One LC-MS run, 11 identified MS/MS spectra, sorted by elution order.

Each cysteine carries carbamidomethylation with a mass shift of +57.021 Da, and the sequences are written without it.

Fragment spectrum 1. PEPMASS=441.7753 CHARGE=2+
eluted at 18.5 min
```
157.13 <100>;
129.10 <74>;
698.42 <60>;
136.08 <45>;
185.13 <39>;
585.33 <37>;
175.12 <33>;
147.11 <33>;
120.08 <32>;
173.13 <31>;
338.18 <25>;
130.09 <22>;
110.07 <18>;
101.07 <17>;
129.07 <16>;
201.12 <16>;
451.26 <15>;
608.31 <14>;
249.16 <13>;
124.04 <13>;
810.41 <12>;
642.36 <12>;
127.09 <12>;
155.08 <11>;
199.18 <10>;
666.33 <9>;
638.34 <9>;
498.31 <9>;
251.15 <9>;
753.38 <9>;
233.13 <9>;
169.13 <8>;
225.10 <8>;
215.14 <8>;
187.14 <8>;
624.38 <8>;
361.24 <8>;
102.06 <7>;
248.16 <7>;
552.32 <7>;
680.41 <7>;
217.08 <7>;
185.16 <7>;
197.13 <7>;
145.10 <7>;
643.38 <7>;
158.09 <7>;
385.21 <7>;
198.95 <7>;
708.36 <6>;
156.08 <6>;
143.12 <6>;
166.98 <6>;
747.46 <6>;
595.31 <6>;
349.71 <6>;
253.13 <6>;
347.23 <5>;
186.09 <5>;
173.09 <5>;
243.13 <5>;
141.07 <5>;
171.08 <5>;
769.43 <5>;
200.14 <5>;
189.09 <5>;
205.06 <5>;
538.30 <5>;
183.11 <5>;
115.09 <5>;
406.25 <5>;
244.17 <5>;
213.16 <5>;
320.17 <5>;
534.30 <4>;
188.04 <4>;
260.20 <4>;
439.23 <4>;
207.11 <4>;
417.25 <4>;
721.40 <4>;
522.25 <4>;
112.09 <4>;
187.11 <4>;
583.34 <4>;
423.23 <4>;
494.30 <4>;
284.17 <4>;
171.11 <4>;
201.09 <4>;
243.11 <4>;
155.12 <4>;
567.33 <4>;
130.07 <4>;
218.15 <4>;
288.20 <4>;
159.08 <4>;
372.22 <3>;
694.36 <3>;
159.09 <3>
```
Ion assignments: 147.11 [y1 +K], 248.16 [y2 +T], 361.24 [y3 +L], 498.31 [y4 +H], 585.33 [y5 +S], 698.42 [y6 +L], 349.71 [y6^2+], 406.25 [y7^2+ +L], 185.13 [b2 +AL], 129.10 [y1-H2O], 130.09 [y1-NH3], 567.33 [y5-H2O], 284.17 [y5-H2O^2+], 680.41 [y6-H2O], 157.13 [a2], 320.17 [LSH-H2O internal], 338.18 [LSH internal], 439.23 [SHLT internal], 451.26 [LLSH internal], 110.07 [immonium H]
Top candidate: ALLSHLTK
Confidence: 99%

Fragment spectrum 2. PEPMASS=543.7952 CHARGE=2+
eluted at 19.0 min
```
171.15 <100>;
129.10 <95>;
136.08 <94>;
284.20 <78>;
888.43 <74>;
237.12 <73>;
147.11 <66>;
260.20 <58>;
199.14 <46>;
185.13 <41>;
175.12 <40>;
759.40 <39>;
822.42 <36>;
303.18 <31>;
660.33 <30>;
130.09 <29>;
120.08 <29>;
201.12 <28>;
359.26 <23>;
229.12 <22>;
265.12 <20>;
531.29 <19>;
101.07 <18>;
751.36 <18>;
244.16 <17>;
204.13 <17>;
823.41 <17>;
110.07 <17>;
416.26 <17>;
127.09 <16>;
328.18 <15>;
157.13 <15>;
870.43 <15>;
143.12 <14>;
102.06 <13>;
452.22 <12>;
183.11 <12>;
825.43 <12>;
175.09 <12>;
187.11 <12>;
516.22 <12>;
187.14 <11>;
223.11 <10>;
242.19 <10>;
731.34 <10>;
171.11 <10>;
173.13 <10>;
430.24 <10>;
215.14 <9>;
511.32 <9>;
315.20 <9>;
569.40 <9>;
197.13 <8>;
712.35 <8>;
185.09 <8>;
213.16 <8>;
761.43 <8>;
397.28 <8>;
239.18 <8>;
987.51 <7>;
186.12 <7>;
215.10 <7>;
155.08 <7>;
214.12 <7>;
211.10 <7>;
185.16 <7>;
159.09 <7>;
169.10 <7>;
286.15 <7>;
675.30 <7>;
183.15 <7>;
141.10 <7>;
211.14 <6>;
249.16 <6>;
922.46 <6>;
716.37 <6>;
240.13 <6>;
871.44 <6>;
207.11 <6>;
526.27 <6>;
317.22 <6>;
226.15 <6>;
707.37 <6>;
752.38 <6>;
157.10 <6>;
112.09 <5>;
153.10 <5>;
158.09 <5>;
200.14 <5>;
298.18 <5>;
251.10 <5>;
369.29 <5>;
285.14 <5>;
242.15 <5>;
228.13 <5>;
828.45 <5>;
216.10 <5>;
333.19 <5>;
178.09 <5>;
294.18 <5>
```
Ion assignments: 175.12 [y1 +R], 303.18 [y2 +Q], 416.26 [y3 +I], 531.29 [y4 +D], 660.33 [y5 +E], 759.40 [y6 +V], 888.43 [y7 +E], 987.51 [y8 +V], 199.14 [b2 +VV], 328.18 [b3 +E], 158.09 [y1-NH3], 286.15 [y2-NH3], 870.43 [y7-H2O], 171.15 [a2], 101.07 [immonium Q], 102.06 [immonium E], 112.09 [immonium R-NH3]
Top candidate: VVEVEDIQR
Confidence: 99%

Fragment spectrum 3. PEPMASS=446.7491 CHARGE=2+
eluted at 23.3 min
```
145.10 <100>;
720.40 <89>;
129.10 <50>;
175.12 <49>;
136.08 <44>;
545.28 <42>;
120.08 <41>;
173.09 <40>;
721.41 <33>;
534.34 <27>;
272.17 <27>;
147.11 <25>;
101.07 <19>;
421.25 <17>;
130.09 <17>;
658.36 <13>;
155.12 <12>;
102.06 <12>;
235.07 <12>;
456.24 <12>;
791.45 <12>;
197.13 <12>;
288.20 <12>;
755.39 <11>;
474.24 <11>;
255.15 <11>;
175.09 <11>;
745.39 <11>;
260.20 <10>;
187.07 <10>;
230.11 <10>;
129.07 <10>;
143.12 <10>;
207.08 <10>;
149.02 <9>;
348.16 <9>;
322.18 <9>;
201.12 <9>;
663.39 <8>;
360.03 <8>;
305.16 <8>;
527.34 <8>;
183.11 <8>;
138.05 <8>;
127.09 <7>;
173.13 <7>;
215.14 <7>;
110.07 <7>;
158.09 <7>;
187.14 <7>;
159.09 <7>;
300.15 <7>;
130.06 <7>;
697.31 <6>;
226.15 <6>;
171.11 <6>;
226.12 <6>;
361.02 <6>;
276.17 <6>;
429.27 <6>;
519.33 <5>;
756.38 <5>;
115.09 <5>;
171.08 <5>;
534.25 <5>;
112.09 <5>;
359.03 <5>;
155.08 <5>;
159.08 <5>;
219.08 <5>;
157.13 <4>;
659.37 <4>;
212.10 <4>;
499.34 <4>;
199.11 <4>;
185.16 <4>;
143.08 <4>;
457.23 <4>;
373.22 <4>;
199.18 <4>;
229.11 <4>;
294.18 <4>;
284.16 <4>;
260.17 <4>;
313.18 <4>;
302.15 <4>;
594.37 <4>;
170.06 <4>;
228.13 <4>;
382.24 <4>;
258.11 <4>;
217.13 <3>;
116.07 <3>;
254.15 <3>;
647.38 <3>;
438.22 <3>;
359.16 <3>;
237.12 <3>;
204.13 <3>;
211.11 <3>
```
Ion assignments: 175.12 [y1 +R], 322.18 [y2 +F], 421.25 [y3 +V], 534.34 [y4 +I], 663.39 [y5 +E], 720.40 [y6 +G], 791.45 [y7 +A], 173.09 [b2 +TA], 230.11 [b3 +G], 359.16 [b4 +E], 158.09 [y1-NH3], 305.16 [y2-NH3], 155.08 [b2-H2O], 212.10 [b3-H2O], 145.10 [a2], 258.11 [AGE internal], 300.15 [GEI internal], 102.06 [immonium E], 112.09 [immonium R-NH3], 120.08 [immonium F]
Top candidate: TAGEIVFR
Confidence: 99%

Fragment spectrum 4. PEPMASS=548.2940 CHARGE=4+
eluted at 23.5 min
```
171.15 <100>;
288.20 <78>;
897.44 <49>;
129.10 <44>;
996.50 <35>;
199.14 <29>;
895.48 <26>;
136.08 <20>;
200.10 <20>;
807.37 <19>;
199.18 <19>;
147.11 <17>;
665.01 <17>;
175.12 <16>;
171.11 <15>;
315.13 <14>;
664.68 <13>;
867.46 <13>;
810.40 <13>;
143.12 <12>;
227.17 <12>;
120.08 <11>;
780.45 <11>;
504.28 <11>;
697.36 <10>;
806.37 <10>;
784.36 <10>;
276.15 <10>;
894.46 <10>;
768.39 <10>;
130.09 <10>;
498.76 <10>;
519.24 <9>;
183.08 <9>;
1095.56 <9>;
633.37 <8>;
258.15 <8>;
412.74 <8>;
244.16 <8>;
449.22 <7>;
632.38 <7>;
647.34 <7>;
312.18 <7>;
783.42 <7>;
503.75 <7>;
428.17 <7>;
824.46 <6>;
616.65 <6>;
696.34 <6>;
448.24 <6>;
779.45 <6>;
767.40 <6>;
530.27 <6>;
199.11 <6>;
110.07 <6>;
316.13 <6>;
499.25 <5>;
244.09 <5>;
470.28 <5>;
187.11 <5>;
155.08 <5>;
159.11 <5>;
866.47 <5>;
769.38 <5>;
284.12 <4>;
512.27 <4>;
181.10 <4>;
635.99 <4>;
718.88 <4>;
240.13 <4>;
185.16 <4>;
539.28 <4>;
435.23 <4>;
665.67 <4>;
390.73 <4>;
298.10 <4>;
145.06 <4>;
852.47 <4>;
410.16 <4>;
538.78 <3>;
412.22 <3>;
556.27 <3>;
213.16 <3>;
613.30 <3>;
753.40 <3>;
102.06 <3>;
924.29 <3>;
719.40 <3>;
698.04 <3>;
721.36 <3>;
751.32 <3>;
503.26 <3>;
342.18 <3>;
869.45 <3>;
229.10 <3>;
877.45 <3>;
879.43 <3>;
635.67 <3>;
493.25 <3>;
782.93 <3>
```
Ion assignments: 147.11 [y1 +K], 276.15 [y2 +E], 519.24 [y4 +NE], 647.34 [y5 +K], 810.40 [y6 +Y], 897.44 [y7 +S], 449.22 [y7^2+], 996.50 [y8 +V], 498.76 [y8^2+], 718.88 [y12^2+], 782.93 [y13^2+ +K], 616.65 [y16^3+ +PGE], 635.67 [y17^3+ +G], 664.68 [y18^3+ +S], 199.14 [b2 +VV], 1095.56 [b11], 129.10 [y1-H2O], 130.09 [y1-NH3], 258.15 [y2-H2O], 879.43 [y7-H2O], 867.46 [y15-NH3^2+], 539.28 [b11-H2O^2+], 171.15 [a2], 284.12 [PGE internal], 412.22 [PGEK internal], 102.06 [immonium E], 136.08 [immonium Y]
Top candidate: VVSGPGEKPMIVVSYKNEEK
Confidence: 99%

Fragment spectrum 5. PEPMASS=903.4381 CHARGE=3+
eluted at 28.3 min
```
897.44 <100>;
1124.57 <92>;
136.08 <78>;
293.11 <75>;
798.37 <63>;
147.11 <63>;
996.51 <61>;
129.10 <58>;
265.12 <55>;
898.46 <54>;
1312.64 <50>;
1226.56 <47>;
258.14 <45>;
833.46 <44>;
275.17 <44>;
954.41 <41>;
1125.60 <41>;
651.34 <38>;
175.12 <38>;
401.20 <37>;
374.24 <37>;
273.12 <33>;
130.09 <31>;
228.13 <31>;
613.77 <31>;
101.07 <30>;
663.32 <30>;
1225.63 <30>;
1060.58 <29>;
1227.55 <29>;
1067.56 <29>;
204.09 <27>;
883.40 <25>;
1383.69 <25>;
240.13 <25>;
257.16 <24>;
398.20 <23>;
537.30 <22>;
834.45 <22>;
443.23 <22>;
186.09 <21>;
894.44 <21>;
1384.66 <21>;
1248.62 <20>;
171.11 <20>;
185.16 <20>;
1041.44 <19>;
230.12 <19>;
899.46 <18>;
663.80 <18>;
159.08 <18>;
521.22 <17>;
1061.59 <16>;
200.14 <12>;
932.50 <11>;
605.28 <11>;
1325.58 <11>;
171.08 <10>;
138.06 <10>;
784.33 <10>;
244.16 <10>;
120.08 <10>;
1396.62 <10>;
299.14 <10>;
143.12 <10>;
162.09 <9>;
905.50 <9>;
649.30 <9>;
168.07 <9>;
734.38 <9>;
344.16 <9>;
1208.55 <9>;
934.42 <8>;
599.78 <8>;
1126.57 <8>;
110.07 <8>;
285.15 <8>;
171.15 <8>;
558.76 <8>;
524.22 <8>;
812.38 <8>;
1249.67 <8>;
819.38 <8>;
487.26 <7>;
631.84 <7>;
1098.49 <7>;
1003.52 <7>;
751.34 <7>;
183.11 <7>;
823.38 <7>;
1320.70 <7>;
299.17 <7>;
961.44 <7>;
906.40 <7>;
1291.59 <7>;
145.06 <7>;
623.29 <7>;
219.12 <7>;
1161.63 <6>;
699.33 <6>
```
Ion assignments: 147.11 [y1 +K], 275.17 [y2 +Q], 374.24 [y3 +V], 537.30 [y4 +Y], 651.34 [y5 +N], 798.37 [y6 +M(ox)], 897.44 [y7 +V], 996.51 [y8 +V], 1067.56 [y9 +A], 1124.57 [y10 +G], 1225.63 [y11 +T], 1312.64 [y12 +S], 1383.69 [y13 +A], 293.11 [b2 +YE], 784.33 [b6], 883.40 [b7 +V], 954.41 [b8 +A], 1041.44 [b9 +S], 521.22 [b9^2+], 1098.49 [b10 +G], 613.77 [b11^2+ +Q], 1325.58 [b12 +V], 663.32 [b12^2+], 1396.62 [b13 +A], 129.10 [y1-H2O], 130.09 [y1-NH3], 257.16 [y2-H2O], 258.14 [y2-NH3], 734.38 [y6-CH4SO], 1060.58 [y10-CH4SO], 1161.63 [y11-CH4SO], 819.38 [b7-CH4SO], 812.38 [b16-H2O^2+], 1208.55 [b23-H2O^2+], 265.12 [a2], 143.12 [VA-CO internal], 145.06 [SG internal], 159.08 [AS internal], 171.11 [VA internal], 186.09 [GQ internal], 200.14 [QV-CO internal], 228.13 [QV internal], 273.12 [SGQ internal], 285.15 [GQV internal], 299.17 [QVA internal], 344.16 [ASGQ internal], 524.22 [VM(ox)NY internal], 101.07 [immonium Q], 136.08 [immonium Y]
Top candidate: YETDKM(ox)VASGQVASTGAVVM(ox)NYVQK
Confidence: 99%

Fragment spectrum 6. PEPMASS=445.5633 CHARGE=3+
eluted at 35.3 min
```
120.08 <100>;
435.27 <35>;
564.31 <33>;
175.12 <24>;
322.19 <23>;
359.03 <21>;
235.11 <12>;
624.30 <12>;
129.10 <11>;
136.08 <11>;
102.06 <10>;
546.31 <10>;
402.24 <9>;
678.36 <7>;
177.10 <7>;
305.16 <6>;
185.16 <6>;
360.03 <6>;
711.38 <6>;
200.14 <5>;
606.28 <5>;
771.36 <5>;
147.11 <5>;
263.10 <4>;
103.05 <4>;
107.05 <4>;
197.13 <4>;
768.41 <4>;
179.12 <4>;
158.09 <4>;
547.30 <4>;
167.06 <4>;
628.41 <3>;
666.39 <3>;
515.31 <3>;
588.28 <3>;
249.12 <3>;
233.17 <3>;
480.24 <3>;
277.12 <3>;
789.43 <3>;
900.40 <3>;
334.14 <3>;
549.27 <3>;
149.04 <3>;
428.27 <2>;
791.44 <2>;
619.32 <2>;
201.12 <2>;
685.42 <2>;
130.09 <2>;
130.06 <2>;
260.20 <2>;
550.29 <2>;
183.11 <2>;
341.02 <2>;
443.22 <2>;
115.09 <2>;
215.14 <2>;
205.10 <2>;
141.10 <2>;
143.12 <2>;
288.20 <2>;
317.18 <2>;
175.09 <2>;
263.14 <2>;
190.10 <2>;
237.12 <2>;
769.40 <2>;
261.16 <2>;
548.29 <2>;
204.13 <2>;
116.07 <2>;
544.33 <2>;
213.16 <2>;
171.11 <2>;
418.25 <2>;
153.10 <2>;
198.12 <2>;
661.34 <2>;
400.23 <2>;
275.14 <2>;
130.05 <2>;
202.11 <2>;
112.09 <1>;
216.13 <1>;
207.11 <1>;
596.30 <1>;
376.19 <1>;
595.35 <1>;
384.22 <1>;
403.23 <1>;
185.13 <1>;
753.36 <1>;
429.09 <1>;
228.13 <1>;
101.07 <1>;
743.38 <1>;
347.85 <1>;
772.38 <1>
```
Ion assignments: 175.12 [y1 +R], 322.19 [y2 +F], 435.27 [y3 +L], 564.31 [y4 +E], 711.38 [y5 +F], 768.41 [y6 +G], 216.13 [b2 +KS], 317.18 [b3 +T], 480.24 [b4 +Y], 624.30 [b6 +SG], 771.36 [b7 +F], 900.40 [b8 +E], 158.09 [y1-NH3], 305.16 [y2-NH3], 418.25 [y3-NH3], 546.31 [y4-H2O], 376.19 [y6-NH3^2+], 198.12 [b2-H2O], 549.27 [b5-H2O], 275.14 [b5-H2O^2+], 606.28 [b6-H2O], 753.36 [b7-H2O], 177.10 [GF-CO internal], 205.10 [GF internal], 233.17 [LF-CO internal], 249.12 [FE-CO internal], 261.16 [LF internal], 277.12 [FE internal], 334.14 [GFE internal], 102.06 [immonium E], 112.09 [immonium R-NH3], 120.08 [immonium F], 136.08 [immonium Y]
Top candidate: KSTYSGFELFR
Confidence: 99%

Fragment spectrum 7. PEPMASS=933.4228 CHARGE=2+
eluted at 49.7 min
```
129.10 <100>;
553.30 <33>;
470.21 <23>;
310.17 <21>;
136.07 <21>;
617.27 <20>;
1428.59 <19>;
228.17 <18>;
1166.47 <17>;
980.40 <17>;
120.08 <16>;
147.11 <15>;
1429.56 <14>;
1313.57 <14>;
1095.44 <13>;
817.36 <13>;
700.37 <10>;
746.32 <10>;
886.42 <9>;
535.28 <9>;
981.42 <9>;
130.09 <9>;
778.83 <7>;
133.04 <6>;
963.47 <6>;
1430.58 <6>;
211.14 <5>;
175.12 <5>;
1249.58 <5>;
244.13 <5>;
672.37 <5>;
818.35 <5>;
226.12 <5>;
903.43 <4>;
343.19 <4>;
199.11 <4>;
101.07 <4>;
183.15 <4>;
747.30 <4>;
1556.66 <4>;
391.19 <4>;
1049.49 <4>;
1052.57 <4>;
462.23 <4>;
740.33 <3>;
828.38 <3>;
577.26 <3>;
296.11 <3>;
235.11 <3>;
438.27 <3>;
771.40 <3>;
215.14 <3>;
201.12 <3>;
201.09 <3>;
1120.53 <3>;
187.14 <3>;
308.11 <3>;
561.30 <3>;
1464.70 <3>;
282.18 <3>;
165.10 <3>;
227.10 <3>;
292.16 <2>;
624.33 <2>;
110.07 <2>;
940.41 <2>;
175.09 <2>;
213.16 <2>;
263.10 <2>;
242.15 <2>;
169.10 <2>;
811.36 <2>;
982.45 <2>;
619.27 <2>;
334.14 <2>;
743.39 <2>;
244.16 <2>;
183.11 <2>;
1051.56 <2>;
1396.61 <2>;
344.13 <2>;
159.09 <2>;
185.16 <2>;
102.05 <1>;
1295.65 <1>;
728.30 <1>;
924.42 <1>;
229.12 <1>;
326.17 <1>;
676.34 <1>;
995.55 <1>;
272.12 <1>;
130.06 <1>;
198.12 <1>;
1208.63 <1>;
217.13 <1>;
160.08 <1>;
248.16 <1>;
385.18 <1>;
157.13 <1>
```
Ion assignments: 147.11 [y1 +K], 470.21 [y3 +CY], 617.27 [y4 +F], 746.32 [y5 +E], 817.36 [y6 +A], 980.40 [y7 +Y], 1095.44 [y8 +D], 1166.47 [y9 +A], 1313.57 [y10 +F], 1428.59 [y11 +D], 828.38 [y13^2+ +VK], 310.17 [b3 +(pyro)-QVV], 438.27 [b4 +K], 553.30 [b5 +D], 700.37 [b6 +F], 771.40 [b7 +A], 886.42 [b8 +D], 1049.49 [b9 +Y], 1120.53 [b10 +A], 1249.58 [b11 +E], 1556.66 [b13 +FC], 778.83 [b13^2+], 129.10 [y1-H2O], 130.09 [y1-NH3], 728.30 [y5-H2O], 292.16 [b3-H2O], 535.28 [b5-H2O], 183.11 [a2], 282.18 [a3], 672.37 [a6], 924.42 [precursor-H2O^2+], 201.09 [AE internal], 228.17 [VK internal], 235.11 [YA internal], 244.13 [KD internal], 263.10 [DF internal], 308.11 [FC internal], 334.14 [DFA internal], 391.19 [KDF internal], 101.07 [immonium Q], 102.05 [immonium E], 120.08 [immonium F], 133.04 [immonium C(cam)], 136.07 [immonium Y]
Top candidate: (pyro)-QVVKDFADYAEFCYK
Confidence: 99%

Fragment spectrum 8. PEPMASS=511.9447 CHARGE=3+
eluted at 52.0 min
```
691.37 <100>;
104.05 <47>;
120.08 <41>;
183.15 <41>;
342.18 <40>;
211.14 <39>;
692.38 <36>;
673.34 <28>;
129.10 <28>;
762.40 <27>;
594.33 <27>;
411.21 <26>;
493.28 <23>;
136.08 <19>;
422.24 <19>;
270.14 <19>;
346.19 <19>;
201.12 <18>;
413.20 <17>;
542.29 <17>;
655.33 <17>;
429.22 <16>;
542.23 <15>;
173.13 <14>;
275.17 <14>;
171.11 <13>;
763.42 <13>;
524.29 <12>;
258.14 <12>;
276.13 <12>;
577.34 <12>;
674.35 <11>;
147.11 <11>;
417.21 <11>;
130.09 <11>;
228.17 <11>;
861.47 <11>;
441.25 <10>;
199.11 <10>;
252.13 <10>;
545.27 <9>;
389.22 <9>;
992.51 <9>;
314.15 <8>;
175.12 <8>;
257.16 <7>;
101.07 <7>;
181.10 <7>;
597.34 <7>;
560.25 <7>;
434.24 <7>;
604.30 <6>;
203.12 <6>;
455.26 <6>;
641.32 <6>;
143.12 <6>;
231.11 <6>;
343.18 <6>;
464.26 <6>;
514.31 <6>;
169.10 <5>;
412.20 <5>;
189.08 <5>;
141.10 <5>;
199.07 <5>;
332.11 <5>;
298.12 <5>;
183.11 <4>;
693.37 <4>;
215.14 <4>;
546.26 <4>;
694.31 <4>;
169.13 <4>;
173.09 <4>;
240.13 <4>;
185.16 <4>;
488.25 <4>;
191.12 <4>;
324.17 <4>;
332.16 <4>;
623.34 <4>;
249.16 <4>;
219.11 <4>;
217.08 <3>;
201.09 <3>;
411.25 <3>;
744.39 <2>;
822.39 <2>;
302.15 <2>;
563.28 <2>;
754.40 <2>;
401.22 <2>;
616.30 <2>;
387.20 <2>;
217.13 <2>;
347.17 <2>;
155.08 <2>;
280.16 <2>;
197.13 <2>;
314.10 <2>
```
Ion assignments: 147.11 [y1 +K], 275.17 [y2 +Q], 422.24 [y3 +F], 594.33 [y5 +TA], 691.37 [y6 +P], 346.19 [y6^2+], 762.40 [y7 +A], 861.47 [y8 +V], 992.51 [y9 +M], 201.12 [b2 +IS], 332.16 [b3 +M], 429.22 [b4 +P], 542.29 [b5 +I], 673.34 [b6 +M], 129.10 [y1-H2O], 130.09 [y1-NH3], 258.14 [y2-NH3], 744.39 [y7-H2O], 183.11 [b2-H2O], 314.15 [b3-H2O], 411.21 [b4-H2O], 524.29 [b5-H2O], 754.40 [b7-H2O], 173.13 [a2], 401.22 [a4], 141.10 [AP-CO internal], 143.12 [VA-CO internal], 155.08 [TA-H2O internal], 169.10 [AP internal], 171.11 [VA internal], 173.09 [TA internal], 183.15 [PI-CO internal], 191.12 [AF-CO internal], 199.11 [PT internal], 203.12 [MV-CO internal], 211.14 [PI internal], 219.11 [AF internal], 231.11 [MV internal], 270.14 [APT internal], 276.13 [FQ internal], 302.15 [MVA internal], 342.18 [MPI internal], 347.17 [AFQ internal], 417.21 [PTAF internal], 441.25 [PIMV internal], 545.27 [PTAFQ internal], 101.07 [immonium Q], 104.05 [immonium M], 120.08 [immonium F]
Top candidate: ISMPIMVAPTAFQK
Confidence: 99%

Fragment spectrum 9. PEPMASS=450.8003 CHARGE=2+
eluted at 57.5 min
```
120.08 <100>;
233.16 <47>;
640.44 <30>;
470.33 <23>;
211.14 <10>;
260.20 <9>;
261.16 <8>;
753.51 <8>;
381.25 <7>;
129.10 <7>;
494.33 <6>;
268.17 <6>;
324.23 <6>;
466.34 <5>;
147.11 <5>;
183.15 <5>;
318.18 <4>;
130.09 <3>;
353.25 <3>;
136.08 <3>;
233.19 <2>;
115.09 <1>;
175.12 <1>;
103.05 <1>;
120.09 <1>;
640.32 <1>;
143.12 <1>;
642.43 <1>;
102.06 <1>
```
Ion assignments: 147.11 [y1 +K], 260.20 [y2 +L], 470.33 [y4 +PL], 640.44 [y6 +GL], 753.51 [y7 +L], 261.16 [b2 +FL], 318.18 [b3 +G], 129.10 [y1-H2O], 130.09 [y1-NH3], 233.16 [a2], 183.15 [LP-CO internal], 211.14 [LP internal], 268.17 [GLP internal], 324.23 [LPL internal], 381.25 [LGLP internal], 120.08 [immonium F]
Top candidate: FLGLPLLK
Confidence: 99%

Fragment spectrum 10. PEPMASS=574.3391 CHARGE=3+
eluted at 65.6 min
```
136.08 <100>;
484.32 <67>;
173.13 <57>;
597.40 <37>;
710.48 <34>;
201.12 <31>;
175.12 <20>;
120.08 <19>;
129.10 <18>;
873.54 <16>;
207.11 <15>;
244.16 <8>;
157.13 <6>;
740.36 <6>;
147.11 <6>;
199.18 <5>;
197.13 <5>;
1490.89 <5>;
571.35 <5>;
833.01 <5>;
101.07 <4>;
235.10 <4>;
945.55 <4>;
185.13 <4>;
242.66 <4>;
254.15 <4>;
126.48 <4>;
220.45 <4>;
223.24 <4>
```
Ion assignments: 175.12 [y1 +R], 484.32 [y4 +PVI], 242.66 [y4^2+], 597.40 [y5 +L], 710.48 [y6 +I], 873.54 [y7 +Y], 201.12 [b2 +SL], 571.35 [b6], 173.13 [a2], 197.13 [PV internal], 136.08 [immonium Y]
Top candidate: SLLTGVNYYILPVIR
Confidence: 99%

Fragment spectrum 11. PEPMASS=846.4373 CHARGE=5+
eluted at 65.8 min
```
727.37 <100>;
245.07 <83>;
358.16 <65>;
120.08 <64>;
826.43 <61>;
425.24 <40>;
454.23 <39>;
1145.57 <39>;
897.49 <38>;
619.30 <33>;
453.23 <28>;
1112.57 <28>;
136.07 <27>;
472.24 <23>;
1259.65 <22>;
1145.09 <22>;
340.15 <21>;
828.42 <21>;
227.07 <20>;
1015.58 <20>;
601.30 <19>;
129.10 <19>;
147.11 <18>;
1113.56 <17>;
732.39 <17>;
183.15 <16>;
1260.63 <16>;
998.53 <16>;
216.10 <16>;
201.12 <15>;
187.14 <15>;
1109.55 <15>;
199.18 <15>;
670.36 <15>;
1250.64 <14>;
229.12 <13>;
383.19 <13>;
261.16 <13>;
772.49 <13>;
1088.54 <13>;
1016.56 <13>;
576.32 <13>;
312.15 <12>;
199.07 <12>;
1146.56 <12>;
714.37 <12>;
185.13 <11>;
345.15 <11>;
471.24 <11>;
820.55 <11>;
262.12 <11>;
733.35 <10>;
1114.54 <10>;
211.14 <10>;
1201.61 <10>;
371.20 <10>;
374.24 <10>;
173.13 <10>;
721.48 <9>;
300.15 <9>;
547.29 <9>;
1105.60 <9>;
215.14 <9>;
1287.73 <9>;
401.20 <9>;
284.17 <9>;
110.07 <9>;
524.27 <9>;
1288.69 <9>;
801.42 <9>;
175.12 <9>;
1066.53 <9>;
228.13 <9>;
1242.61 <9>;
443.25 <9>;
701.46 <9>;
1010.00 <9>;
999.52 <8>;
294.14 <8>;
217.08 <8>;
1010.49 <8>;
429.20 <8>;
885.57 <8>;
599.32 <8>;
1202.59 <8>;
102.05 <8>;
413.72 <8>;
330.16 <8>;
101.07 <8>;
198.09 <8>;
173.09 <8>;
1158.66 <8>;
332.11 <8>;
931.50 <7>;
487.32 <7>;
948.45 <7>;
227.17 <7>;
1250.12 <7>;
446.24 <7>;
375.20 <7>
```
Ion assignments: 147.11 [y1 +K], 284.17 [y2 +H], 371.20 [y3 +S], 599.32 [y5 +EV], 670.36 [y6 +A], 727.37 [y7 +G], 826.43 [y8 +V], 413.72 [y8^2+], 897.49 [y9 +A], 998.53 [y10 +T], 1112.57 [y11 +N], 1259.65 [y12 +F], 245.07 [b2 +ED], 358.16 [b3 +L], 471.24 [b4 +I], 129.10 [y1-H2O], 1242.61 [y12-NH3], 227.07 [b2-H2O], 340.15 [b3-H2O], 453.23 [b4-H2O], 524.27 [b5-H2O], 102.05 [a1], 217.08 [a2], 330.16 [a3], 443.25 [a4], 173.09 [TA internal], 173.13 [SL-CO internal], 183.15 [PL-CO internal], 185.13 [IA internal], 187.14 [LT-CO internal], 198.09 [NT-H2O internal], 201.12 [SL internal], 211.14 [PL internal], 215.14 [LT internal], 216.10 [NT internal], 228.13 [LN internal], 229.12 [DL internal], 261.16 [LF internal], 262.12 [FN internal], 300.15 [AEV internal], 110.07 [immonium H], 120.08 [immonium F], 136.07 [immonium Y]
Top candidate: EDLIASLTVNDKGDLLNASYYHIVNPLFNTAVGAEVSHK
Confidence: 90%

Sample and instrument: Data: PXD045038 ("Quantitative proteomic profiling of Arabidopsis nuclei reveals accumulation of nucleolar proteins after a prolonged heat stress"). The material is from Arabidopsis thaliana. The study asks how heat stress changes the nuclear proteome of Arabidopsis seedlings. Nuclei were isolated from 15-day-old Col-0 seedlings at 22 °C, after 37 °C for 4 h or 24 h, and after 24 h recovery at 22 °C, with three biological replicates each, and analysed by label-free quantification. Sample details: strain: Col-0; material: seedling nuclei; time: 15-day-old seedlings; medium: MS medium with 1% sucrose; extract: nuclear protein extract. The proteins were cleaved with trypsin. Run on Q Exactive Plus.